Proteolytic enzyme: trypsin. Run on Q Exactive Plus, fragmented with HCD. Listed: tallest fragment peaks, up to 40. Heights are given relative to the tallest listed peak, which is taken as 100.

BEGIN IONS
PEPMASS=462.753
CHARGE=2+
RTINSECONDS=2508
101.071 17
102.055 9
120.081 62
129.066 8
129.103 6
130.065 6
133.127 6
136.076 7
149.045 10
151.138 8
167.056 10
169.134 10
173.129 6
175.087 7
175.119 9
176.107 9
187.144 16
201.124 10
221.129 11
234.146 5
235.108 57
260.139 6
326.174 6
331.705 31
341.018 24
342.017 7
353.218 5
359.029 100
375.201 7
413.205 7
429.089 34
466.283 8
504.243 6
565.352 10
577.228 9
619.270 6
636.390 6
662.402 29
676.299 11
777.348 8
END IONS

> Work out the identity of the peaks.
Imm-E = 102.055 | Imm-F = 120.081 | y1-H2O = 133.127 | y1 = 151.138 | a2 = 235.108 | int(PVE) = 326.174 | y6++ = 331.705 | int(PVES) = 413.205 | y4 = 466.283 | y5 = 565.352 | y6 = 662.402

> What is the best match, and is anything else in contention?
1. DFPVESVK[Label:2H(4)]: confident